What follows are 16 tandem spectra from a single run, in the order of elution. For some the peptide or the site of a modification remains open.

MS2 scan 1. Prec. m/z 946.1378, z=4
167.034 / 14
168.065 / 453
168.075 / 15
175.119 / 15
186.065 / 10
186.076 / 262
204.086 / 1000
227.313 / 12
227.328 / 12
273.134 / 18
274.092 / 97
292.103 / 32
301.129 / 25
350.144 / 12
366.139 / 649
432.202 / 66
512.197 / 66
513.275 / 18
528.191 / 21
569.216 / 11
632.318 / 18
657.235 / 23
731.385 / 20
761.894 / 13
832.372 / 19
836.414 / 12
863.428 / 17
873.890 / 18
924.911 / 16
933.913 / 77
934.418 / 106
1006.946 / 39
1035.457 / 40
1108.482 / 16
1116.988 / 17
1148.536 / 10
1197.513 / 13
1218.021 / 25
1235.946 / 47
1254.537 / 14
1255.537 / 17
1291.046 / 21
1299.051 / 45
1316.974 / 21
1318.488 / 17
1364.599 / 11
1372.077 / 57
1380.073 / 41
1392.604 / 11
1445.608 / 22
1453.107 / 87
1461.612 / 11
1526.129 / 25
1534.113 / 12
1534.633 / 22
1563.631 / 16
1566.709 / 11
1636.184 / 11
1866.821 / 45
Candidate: HYTNSSQDVTVPC[+57.0215]R carrying about 2118 Da of N-glycan of unsettled composition, probability 90%
Explained peaks: 168.07 ox HexNAc-2H2O; 175.12 y1; 186.08 ox HexNAc-H2O; 204.09 ox HexNAc; 273.13 a2; 301.13 b2; 366.14 ox HexHexNAc; 432.20 y3; 512.20 ox HexHexNAcFuc; 528.19 ox Hex2HexNAc; 632.32 y5; 731.39 y6; 832.37 Y0++; 933.91 Y1++; 934.42 Y1++ isotope; 1006.95 Y1+Fuc++; 1035.46 Y2++; 1108.48 Y2+Fuc++; 1148.54 y10; 1197.51 Y4++; 1866.82 Y1

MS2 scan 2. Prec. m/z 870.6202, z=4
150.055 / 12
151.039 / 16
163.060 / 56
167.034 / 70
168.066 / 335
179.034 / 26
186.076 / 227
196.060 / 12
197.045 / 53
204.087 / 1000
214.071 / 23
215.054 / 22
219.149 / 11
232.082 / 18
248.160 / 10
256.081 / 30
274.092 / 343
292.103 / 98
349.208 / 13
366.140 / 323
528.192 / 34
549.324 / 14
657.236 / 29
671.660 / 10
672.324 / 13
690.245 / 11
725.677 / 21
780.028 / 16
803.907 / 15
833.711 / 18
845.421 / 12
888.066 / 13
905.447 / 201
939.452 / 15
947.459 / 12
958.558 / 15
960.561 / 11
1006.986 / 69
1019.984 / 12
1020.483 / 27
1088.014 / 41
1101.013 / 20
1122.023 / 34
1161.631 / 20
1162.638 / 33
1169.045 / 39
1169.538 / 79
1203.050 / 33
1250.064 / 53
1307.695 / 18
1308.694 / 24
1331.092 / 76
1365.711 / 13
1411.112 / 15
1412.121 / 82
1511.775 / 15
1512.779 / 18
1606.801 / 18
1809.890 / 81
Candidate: FVEGSHN[+1872.6505]STVSLTTK, probability 90%
Mods: an N-glycan of composition HexNAc3Hex6NeuAc1 on N7
Calculated mass: 3478.4503 Da
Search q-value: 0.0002
Explained peaks: 168.07 ox HexNAc-2H2O; 186.08 ox HexNAc-H2O; 204.09 ox HexNAc; 219.15 a2; 248.16 y2; 274.09 ox NeuAc-H2O; 292.10 ox NeuAc; 349.21 y3; 366.14 ox HexHexNAc; 528.19 ox Hex2HexNAc; 549.32 y5; 657.24 ox HexHexNAcNeuAc; 671.66 Y2+++; 672.32 y13-NH3++; 725.68 Y3+++; 803.91 Y0++; 833.71 Y5+++; 905.45 Y1++; 1006.99 Y2++; 1088.01 Y3++; 1169.05 Y4++; 1169.54 Y4++ isotope; 1250.06 Y5++; 1606.80 Y0; 1809.89 Y1

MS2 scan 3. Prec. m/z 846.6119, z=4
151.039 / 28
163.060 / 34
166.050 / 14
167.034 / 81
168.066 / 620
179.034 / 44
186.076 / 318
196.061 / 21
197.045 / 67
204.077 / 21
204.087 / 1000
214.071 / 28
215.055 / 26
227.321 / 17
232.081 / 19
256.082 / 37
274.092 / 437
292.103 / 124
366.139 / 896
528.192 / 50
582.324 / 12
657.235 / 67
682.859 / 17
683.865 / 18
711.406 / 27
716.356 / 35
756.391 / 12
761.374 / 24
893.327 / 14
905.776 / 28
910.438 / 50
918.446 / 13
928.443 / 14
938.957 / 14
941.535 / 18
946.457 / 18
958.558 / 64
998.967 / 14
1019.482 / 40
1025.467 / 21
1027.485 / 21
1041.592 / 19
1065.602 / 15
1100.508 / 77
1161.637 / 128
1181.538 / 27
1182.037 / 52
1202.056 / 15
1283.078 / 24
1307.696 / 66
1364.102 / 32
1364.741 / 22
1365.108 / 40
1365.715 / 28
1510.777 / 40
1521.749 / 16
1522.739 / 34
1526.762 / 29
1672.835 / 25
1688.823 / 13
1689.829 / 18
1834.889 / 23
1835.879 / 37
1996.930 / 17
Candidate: unknown

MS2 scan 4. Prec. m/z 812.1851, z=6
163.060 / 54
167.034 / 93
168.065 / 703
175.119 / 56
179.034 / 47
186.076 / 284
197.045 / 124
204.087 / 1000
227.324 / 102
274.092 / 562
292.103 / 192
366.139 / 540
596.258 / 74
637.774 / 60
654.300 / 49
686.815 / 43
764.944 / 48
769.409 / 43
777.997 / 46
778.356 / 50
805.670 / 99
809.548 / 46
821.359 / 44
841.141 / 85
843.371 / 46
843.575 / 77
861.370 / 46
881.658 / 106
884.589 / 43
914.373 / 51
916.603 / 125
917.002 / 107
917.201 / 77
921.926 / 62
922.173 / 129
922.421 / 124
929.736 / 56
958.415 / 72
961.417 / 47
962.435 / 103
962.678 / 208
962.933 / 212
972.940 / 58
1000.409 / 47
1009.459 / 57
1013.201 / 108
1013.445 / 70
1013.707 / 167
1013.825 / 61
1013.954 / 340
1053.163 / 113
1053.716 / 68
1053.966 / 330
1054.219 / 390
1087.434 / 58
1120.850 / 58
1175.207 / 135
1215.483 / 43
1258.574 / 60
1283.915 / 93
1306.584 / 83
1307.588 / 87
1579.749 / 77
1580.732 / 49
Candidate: not identified

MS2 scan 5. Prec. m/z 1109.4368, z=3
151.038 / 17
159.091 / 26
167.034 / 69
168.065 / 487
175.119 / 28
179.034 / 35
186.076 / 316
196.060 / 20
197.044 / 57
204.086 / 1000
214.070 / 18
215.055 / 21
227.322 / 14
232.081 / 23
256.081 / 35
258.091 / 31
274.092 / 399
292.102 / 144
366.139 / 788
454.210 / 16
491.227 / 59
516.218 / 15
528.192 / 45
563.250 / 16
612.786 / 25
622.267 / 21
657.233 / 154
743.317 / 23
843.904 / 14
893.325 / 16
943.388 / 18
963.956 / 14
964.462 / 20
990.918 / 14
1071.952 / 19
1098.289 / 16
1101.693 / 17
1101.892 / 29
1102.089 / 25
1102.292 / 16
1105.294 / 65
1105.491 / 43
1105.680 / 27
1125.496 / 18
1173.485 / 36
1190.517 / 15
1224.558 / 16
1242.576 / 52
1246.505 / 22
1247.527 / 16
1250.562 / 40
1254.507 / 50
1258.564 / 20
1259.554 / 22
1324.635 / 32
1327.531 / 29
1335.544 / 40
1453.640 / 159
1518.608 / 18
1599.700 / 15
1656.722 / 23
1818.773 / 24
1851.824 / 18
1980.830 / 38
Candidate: LGNWSAMPSC[+57.0215]K carrying about 2076 Da of N-glycan of unsettled composition, probability 90%
Explained peaks: 159.09 W immonium; 168.07 ox HexNAc-2H2O; 186.08 ox HexNAc-H2O; 204.09 ox HexNAc; 274.09 ox NeuAc-H2O; 292.10 ox NeuAc; 366.14 ox HexHexNAc; 454.21 b4-NH3; 491.23 y4; 528.19 ox Hex2HexNAc; 622.27 y5; 657.23 ox HexHexNAcNeuAc; 743.32 b7-NH3; 990.92 Y4++; 1071.95 Y5++; 1250.56 Y0; 1453.64 Y1; 1656.72 Y2; 1818.77 Y3; 1980.83 Y4

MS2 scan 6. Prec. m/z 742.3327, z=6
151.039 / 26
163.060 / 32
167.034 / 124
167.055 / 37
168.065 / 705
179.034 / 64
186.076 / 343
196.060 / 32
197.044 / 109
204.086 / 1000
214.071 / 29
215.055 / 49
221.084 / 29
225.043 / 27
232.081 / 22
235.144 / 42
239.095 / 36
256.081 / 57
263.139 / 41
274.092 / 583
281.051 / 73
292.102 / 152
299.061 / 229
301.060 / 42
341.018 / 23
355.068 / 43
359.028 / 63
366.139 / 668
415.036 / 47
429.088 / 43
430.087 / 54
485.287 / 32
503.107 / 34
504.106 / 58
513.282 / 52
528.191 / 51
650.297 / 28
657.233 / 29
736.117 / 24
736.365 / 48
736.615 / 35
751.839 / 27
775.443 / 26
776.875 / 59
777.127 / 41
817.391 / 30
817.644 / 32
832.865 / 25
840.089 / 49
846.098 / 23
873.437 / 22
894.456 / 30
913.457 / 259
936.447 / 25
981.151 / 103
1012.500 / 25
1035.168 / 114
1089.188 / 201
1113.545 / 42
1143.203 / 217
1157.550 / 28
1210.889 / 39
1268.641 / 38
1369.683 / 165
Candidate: VYIHPFHLVIHN[+1913.6770]ESTC[+57.0215]EQLAK, probability 90%
Mods: an N-glycan of composition HexNAc4Hex5NeuAc1 on N12 and carbamidomethylation on C16
Calculated mass: 4447.9510 Da
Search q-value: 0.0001
Explained peaks: 168.07 ox HexNAc-2H2O; 186.08 ox HexNAc-H2O; 204.09 ox HexNAc; 235.14 a2; 263.14 b2; 274.09 ox NeuAc-H2O; 292.10 ox NeuAc; 366.14 ox HexHexNAc; 485.29 a4; 513.28 b4; 528.19 ox Hex2HexNAc; 650.30 y11-NH3++; 657.23 ox HexHexNAcNeuAc; 736.12 Y2++++; 736.37 Y2++++ isotope; 736.62 Y2++++ 2nd isotope; 894.46 b7; 913.46 Y1+++; 936.45 y8; 981.15 Y2+++; 1035.17 Y3+++; 1089.19 Y4+++; 1143.20 Y5+++; 1369.68 Y1++

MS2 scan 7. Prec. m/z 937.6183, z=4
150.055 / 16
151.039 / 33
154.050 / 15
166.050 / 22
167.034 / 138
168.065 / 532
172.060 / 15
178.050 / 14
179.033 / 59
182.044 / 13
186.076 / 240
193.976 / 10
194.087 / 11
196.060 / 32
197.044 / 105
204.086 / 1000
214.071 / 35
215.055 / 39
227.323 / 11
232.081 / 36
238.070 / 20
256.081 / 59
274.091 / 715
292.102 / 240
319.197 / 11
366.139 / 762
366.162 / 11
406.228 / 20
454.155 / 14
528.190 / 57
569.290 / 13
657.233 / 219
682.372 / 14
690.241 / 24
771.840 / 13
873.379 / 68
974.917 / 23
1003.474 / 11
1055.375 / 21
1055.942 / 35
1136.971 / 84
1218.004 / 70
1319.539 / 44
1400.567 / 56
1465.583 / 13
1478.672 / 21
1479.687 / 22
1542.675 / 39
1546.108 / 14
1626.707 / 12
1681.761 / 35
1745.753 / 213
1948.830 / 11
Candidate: YDFN[+2204.7724]SSM[+15.9949]LYSTAK, probability 90%
Mods: an N-glycan of composition HexNAc4Hex5NeuAc2 on N4 and oxidation on M7
Calculated mass: 3746.4433 Da
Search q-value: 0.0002
Explained peaks: 168.07 ox HexNAc-2H2O; 186.08 ox HexNAc-H2O; 204.09 ox HexNAc; 274.09 ox NeuAc-H2O; 292.10 ox NeuAc; 319.20 y3; 366.14 ox HexHexNAc; 406.23 y4; 528.19 ox Hex2HexNAc; 569.29 y5; 657.23 ox HexHexNAcNeuAc; 682.37 y6; 771.84 Y0++; 873.38 Y1++; 974.92 Y2++; 1003.47 y9; 1055.94 Y3++; 1136.97 Y4++; 1218.00 Y5++; 1542.68 Y0; 1745.75 Y1; 1948.83 Y2

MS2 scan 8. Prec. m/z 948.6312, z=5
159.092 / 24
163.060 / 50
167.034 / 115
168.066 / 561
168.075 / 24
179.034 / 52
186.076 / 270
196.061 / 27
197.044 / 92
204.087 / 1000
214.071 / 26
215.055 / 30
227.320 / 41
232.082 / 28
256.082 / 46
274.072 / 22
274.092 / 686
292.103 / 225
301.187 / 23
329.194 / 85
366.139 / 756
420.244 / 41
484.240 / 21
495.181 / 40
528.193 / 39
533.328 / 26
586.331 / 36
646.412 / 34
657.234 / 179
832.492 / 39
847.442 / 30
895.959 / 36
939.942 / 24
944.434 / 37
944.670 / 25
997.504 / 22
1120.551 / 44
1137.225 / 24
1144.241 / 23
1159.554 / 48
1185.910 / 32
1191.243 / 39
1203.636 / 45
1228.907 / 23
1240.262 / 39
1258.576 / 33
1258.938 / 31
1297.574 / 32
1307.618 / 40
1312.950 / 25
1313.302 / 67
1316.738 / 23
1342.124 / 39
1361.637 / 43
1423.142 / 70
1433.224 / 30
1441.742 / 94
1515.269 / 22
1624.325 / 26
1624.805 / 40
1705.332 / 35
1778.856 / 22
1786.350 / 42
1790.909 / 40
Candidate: MVSHHN[+2059.7349]LTTGATLINEQWLLTTAK, probability 90%
Mods: an N-glycan of composition HexNAc4Hex5Fuc1NeuAc1 on N6
Calculated mass: 4738.1200 Da
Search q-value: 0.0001
Explained peaks: 159.09 W immonium; 168.07 ox HexNAc-2H2O; 186.08 ox HexNAc-H2O; 204.09 ox HexNAc; 274.09 ox NeuAc-H2O; 292.10 ox NeuAc; 301.19 y3-H2O; 366.14 ox HexHexNAc; 420.24 y4; 528.19 ox Hex2HexNAc; 533.33 y5; 646.41 y6; 657.23 ox HexHexNAcNeuAc; 832.49 y7; 1137.23 Y4+++; 1191.24 Y5+++; 1203.64 y10; 1441.74 Y1++; 1705.33 Y4++; 1786.35 Y5++

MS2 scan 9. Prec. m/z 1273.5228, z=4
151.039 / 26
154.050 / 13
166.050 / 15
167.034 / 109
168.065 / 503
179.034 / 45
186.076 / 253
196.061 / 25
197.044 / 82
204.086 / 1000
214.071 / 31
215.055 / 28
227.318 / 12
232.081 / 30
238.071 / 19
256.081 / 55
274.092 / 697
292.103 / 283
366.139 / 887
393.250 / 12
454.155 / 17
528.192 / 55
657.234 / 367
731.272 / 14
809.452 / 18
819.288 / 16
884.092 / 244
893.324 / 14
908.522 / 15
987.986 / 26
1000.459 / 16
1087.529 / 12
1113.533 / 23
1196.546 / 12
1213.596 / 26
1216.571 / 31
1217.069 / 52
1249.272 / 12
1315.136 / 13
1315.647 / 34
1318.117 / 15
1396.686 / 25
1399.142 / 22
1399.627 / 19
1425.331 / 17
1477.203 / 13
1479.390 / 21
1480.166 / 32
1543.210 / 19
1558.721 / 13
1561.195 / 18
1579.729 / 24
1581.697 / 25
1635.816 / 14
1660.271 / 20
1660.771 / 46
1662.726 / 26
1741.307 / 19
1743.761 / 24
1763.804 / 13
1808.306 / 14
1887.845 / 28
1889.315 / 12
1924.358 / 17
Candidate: none found

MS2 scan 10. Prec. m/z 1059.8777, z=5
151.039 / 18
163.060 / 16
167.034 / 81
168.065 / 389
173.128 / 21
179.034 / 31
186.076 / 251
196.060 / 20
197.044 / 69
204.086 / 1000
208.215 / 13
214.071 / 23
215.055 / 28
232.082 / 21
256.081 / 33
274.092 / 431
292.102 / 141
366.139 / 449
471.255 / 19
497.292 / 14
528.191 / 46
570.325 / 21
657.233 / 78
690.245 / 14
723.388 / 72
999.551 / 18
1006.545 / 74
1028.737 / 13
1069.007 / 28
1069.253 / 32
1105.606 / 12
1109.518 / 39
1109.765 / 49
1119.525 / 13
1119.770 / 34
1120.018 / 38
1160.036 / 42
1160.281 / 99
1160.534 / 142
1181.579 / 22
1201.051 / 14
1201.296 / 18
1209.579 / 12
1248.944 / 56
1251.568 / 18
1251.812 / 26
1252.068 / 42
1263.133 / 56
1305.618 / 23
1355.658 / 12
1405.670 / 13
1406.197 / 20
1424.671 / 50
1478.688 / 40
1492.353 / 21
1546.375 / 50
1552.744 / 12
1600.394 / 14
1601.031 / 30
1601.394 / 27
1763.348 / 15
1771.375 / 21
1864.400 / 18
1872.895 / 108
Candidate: SLGNVN[+1751.6242]FTVSAEALESQELC[+57.0215]GTEVPSVPEHGRK picked at isotope +2, probability 90%
Mods: an N-glycan of composition HexNAc4Hex4NeuAc1 on N6 and carbamidomethylation on C20
Calculated mass: 5292.3397 Da
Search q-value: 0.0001
Explained peaks: 168.07 ox HexNAc-2H2O; 173.13 a2; 186.08 ox HexNAc-H2O; 204.09 ox HexNAc; 274.09 ox NeuAc-H2O; 292.10 ox NeuAc; 366.14 ox HexHexNAc; 471.26 b5; 497.29 y4; 528.19 ox Hex2HexNAc; 657.23 ox HexHexNAcNeuAc; 723.39 y6; 1006.55 y9; 1105.61 y10; 1248.94 Y1+++; 1305.62 y24++; 1405.67 y26++; 1424.67 Y4+++; 1478.69 Y5+++; 1552.74 y14; 1771.38 Y0++; 1872.90 Y1++

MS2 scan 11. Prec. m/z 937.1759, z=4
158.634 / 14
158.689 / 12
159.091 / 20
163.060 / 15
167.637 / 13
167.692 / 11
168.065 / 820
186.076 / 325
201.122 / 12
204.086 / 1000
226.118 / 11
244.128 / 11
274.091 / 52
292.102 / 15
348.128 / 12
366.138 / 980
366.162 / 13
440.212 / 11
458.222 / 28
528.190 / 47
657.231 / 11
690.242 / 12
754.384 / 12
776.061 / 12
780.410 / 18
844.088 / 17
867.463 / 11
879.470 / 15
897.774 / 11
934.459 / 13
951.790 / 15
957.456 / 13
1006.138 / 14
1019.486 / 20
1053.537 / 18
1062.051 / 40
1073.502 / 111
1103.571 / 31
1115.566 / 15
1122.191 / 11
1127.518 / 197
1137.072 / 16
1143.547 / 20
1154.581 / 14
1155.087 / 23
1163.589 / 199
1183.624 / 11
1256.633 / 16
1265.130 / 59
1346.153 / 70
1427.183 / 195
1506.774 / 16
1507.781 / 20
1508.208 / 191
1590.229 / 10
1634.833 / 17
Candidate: VDKDLQSLEDILHQVENK plus an N-glycan near 1623 Da; its composition is open, probability 90%
Explained peaks: 168.07 ox HexNAc-2H2O; 186.08 ox HexNAc-H2O; 201.12 internal SL; 204.09 ox HexNAc; 244.13 y2-NH3; 366.14 ox HexHexNAc; 440.21 b4-H2O; 458.22 b4; 528.19 ox Hex2HexNAc; 754.38 y6; 776.06 Y1+++; 867.46 y7; 897.77 Y3+++; 951.79 Y4+++; 1062.05 Y0++; 1143.55 b10; 1163.59 Y1++; 1256.63 b11; 1265.13 Y2++; 1346.15 Y3++; 1427.18 Y4++; 1506.77 b13; 1507.78 b13 isotope; 1508.21 Y5++; 1634.83 b14

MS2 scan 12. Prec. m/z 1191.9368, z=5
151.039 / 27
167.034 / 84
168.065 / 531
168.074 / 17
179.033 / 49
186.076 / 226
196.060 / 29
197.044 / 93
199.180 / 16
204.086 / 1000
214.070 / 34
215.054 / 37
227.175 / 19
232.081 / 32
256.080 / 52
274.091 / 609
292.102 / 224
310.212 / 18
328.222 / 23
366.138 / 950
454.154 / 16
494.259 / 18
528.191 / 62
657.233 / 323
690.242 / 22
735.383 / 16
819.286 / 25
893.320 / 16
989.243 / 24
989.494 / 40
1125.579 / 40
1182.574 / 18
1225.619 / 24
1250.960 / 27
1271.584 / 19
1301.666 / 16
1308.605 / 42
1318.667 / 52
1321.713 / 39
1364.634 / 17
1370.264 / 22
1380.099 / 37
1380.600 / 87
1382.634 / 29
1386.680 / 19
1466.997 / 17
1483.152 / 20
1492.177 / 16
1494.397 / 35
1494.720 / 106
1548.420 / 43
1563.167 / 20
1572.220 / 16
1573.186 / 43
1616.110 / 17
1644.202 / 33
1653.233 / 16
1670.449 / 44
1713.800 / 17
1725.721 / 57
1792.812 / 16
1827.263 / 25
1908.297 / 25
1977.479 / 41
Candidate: unidentified

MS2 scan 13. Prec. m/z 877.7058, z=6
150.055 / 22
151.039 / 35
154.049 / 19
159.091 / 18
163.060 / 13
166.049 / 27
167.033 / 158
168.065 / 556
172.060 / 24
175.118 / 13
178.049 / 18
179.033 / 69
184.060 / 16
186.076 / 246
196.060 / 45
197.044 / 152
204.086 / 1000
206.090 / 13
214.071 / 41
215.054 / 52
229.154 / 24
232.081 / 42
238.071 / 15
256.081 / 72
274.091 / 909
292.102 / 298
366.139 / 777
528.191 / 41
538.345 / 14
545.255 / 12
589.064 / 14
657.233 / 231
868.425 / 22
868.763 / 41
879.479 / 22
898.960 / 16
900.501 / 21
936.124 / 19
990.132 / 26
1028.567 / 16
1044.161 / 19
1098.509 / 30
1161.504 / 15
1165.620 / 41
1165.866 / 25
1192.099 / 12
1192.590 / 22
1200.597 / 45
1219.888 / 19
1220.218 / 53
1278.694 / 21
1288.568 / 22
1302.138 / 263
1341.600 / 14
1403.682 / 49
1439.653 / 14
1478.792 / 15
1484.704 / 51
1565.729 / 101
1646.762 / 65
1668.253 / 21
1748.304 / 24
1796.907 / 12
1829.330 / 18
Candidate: FN[+2861.0001]LTETSEAEIHQSFQHLLR, probability 90%
Mods: an N-glycan of composition HexNAc5Hex6NeuAc3 on N2
Calculated mass: 5260.1870 Da
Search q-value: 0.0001
Explained peaks: 168.07 ox HexNAc-2H2O; 175.12 y1; 186.08 ox HexNAc-H2O; 204.09 ox HexNAc; 274.09 ox NeuAc-H2O; 292.10 ox NeuAc; 366.14 ox HexHexNAc; 528.19 ox Hex2HexNAc; 538.35 y4; 657.23 ox HexHexNAcNeuAc; 868.43 Y1+++; 868.76 Y1+++ isotope; 900.50 y7; 936.12 Y2+++; 990.13 Y3+++; 1028.57 y8; 1044.16 Y4+++; 1165.62 y9; 1200.60 Y0++; 1278.69 y10; 1302.14 Y1++; 1403.68 Y2++; 1478.79 y12; 1484.70 Y3++; 1565.73 Y4++; 1646.76 Y5++

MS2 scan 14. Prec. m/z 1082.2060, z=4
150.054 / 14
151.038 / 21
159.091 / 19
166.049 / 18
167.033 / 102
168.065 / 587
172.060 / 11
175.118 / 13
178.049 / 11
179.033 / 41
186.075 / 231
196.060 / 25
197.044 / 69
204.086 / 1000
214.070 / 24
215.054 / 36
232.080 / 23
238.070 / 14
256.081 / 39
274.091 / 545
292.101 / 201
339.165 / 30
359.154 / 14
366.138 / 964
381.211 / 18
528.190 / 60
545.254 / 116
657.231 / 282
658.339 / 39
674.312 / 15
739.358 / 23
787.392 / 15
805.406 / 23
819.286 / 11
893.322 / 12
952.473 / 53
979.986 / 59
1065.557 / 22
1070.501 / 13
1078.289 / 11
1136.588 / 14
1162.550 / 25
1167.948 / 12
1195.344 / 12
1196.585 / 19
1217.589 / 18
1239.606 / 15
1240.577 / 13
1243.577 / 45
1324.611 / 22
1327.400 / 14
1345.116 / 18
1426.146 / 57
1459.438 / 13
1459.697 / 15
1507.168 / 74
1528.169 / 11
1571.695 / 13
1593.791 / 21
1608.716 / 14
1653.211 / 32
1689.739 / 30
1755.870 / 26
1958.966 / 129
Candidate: YLGN[+2569.9046]ATAIFFLPDEGK, probability 90%
Mods: an N-glycan of composition HexNAc5Hex6NeuAc2 on N4
Calculated mass: 4324.7926 Da
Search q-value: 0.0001
Explained peaks: 168.07 ox HexNAc-2H2O; 186.08 ox HexNAc-H2O; 204.09 ox HexNAc; 274.09 ox NeuAc-H2O; 292.10 ox NeuAc; 366.14 ox HexHexNAc; 528.19 ox Hex2HexNAc; 545.25 y5; 657.23 ox HexHexNAcNeuAc; 658.34 y6; 674.31 b7-NH3; 787.39 b8-NH3; 805.41 y7; 952.47 y8; 979.99 Y1++; 1065.56 y9; 1136.59 y10; 1162.55 Y3++; 1243.58 Y4++; 1324.61 Y5++; 1958.97 Y1

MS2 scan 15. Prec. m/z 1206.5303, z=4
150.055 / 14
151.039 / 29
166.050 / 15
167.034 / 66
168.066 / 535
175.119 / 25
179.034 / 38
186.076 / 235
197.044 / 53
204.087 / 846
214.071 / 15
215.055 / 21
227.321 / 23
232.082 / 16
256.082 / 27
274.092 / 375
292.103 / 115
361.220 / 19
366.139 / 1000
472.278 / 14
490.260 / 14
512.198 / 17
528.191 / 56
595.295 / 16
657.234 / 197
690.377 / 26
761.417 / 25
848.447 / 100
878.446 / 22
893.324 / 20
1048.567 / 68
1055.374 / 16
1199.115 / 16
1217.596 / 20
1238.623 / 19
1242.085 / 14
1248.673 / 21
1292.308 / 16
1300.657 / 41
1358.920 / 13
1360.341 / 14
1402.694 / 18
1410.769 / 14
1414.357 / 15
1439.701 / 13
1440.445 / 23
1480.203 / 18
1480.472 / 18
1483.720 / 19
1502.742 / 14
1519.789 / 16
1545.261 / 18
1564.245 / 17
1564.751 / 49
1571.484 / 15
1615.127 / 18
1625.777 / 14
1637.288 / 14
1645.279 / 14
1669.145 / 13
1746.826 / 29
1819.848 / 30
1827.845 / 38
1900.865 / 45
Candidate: GC[+57.0215]VLLSYLN[+2424.8671]ETVTVSASLESVR picked at isotope +1, probability 90%
Mods: carbamidomethylation on C2 and an N-glycan of composition HexNAc5Hex6Fuc1NeuAc1 on N9
Calculated mass: 4821.0929 Da
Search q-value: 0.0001
Explained peaks: 168.07 ox HexNAc-2H2O; 175.12 y1; 186.08 ox HexNAc-H2O; 204.09 ox HexNAc; 274.09 ox NeuAc-H2O; 292.10 ox NeuAc; 361.22 y3; 366.14 ox HexHexNAc; 490.26 y4; 512.20 ox HexHexNAcFuc; 528.19 ox Hex2HexNAc; 657.23 ox HexHexNAcNeuAc; 690.38 y6; 761.42 y7; 848.45 y8; 1048.57 y10; 1199.12 Y0++; 1248.67 y12; 1300.66 Y1++; 1564.25 Y4++; 1564.75 Y4++ isotope; 1645.28 Y5++

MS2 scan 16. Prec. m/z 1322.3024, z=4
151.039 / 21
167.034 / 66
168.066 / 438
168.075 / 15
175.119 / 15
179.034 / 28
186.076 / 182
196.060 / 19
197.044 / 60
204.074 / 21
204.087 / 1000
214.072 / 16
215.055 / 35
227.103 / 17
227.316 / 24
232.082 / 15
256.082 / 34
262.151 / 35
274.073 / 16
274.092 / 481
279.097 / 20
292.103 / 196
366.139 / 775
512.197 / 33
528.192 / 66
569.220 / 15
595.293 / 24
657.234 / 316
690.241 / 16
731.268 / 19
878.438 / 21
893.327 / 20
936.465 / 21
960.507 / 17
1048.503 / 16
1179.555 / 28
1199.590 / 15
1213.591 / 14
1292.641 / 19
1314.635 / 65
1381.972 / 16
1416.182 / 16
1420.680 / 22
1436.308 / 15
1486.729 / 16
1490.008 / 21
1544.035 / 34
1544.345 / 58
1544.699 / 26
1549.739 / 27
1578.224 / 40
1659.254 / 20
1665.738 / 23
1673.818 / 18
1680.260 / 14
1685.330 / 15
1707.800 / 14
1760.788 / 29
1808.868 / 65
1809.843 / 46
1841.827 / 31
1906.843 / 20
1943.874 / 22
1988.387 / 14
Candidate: M[+15.9949]LNTSSLLEQLNEQFNWVSR carrying about 2861 Da of N-glycan of unsettled composition, probability 90%
Explained peaks: 168.07 ox HexNAc-2H2O; 175.12 y1; 186.08 ox HexNAc-H2O; 204.09 ox HexNAc; 262.15 y2; 274.09 ox NeuAc-H2O; 292.10 ox NeuAc; 366.14 ox HexHexNAc; 528.19 ox Hex2HexNAc; 657.23 ox HexHexNAcNeuAc; 936.47 y7; 1179.56 y9; 1292.64 y10; 1314.64 Y1++; 1416.18 Y2++; 1549.74 y12; 1578.22 Y4++; 1659.25 Y5++

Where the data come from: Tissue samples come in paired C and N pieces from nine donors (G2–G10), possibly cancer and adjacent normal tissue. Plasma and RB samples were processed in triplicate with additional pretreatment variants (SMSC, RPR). Experimental condition: material: plasma. The proteins had been digested by trypsin. Fragmentation technique: HCD.